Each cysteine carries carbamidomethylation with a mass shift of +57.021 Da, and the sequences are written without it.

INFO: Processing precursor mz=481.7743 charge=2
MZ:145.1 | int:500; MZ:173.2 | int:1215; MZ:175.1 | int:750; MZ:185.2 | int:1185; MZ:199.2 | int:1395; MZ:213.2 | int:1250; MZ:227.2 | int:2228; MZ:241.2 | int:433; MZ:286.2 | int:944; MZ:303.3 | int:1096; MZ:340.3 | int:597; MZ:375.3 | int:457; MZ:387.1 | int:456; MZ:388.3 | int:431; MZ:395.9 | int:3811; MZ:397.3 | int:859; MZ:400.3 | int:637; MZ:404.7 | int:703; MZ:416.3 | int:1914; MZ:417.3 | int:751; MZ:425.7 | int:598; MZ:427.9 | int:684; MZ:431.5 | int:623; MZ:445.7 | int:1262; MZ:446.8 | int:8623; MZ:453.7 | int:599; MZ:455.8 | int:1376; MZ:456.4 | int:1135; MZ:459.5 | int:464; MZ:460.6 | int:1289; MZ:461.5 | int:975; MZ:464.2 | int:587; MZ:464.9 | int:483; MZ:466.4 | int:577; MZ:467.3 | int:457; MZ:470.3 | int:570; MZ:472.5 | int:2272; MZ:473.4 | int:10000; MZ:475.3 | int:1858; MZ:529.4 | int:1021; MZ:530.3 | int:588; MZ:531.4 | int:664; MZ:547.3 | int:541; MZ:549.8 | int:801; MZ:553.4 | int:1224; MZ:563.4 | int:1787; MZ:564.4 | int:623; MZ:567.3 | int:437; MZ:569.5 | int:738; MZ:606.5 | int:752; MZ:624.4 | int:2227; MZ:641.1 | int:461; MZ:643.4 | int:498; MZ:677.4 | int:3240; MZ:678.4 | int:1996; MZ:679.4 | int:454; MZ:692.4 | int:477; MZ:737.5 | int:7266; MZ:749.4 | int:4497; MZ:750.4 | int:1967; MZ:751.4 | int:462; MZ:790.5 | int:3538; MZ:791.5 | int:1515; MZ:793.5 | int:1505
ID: TALNFLQR
Estimated probability: 99%
Modifications: none | Theoretical neutral mass: 961.5345 Da | Precursor error: -0.5 ppm | Share of listed intensity explained: 26% | Backbone bonds with an ion: 6 of 7 | Observed mass: 961.534 Da
Interpreted peaks:
MZ:145.1 | int:500 | ann:a2; MZ:173.2 | int:1215 | ann:b2; MZ:175.1 | int:750 | ann:y1; MZ:185.2 | int:1185 | ann:?; MZ:199.2 | int:1395 | ann:?; MZ:213.2 | int:1250 | ann:?; MZ:227.2 | int:2228 | ann:?; MZ:241.2 | int:433 | ann:?; MZ:286.2 | int:944 | ann:b3; MZ:303.3 | int:1096 | ann:y2; MZ:340.3 | int:597 | ann:?; MZ:375.3 | int:457 | ann:?; MZ:387.1 | int:456 | ann:?; MZ:388.3 | int:431 | ann:?; MZ:395.9 | int:3811 | ann:y6 2+; MZ:397.3 | int:859 | ann:?; MZ:400.3 | int:637 | ann:b4; MZ:404.7 | int:703 | ann:?; MZ:416.3 | int:1914 | ann:y3; MZ:417.3 | int:751 | ann:y3 isotope; MZ:425.7 | int:598 | ann:?; MZ:427.9 | int:684 | ann:?; MZ:431.5 | int:623 | ann:?; MZ:445.7 | int:1262 | ann:?; MZ:446.8 | int:8623 | ann:?; MZ:453.7 | int:599 | ann:?; MZ:455.8 | int:1376 | ann:?; MZ:456.4 | int:1135 | ann:?; MZ:459.5 | int:464 | ann:?; MZ:460.6 | int:1289 | ann:?; MZ:461.5 | int:975 | ann:?; MZ:464.2 | int:587 | ann:?; MZ:464.9 | int:483 | ann:?; MZ:466.4 | int:577 | ann:?; MZ:467.3 | int:457 | ann:?; MZ:470.3 | int:570 | ann:?; MZ:472.5 | int:2272 | ann:?; MZ:473.4 | int:10000 | ann:?; MZ:475.3 | int:1858 | ann:?; MZ:529.4 | int:1021 | ann:b5-H2O; MZ:530.3 | int:588 | ann:?; MZ:531.4 | int:664 | ann:?; MZ:547.3 | int:541 | ann:b5; MZ:549.8 | int:801 | ann:?; MZ:553.4 | int:1224 | ann:?; MZ:563.4 | int:1787 | ann:y4; MZ:564.4 | int:623 | ann:y4 isotope; MZ:567.3 | int:437 | ann:?; MZ:569.5 | int:738 | ann:?; MZ:606.5 | int:752 | ann:?; MZ:624.4 | int:2227 | ann:?; MZ:641.1 | int:461 | ann:?; MZ:643.4 | int:498 | ann:b6-NH3; MZ:677.4 | int:3240 | ann:y5; MZ:678.4 | int:1996 | ann:?; MZ:679.4 | int:454 | ann:?; MZ:692.4 | int:477 | ann:?; MZ:737.5 | int:7266 | ann:?; MZ:749.4 | int:4497 | ann:?; MZ:750.4 | int:1967 | ann:?; MZ:751.4 | int:462 | ann:?; MZ:790.5 | int:3538 | ann:y6; MZ:791.5 | int:1515 | ann:y6 isotope; MZ:793.5 | int:1505 | ann:?

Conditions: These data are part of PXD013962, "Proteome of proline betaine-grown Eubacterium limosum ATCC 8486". Sample from Eubacterium limosum. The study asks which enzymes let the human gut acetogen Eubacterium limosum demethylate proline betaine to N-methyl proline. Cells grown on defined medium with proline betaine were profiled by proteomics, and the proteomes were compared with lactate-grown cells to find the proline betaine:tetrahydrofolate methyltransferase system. Recorded for this sample: strain: ATCC 8486; material: cells; medium: defined medium with 50 mM proline betaine; treatment: growth substrate proline betaine. Protein digestion was performed with trypsin. Run on Orbitrap Fusion. MS2 resolution: low (0.5 m/z tolerance).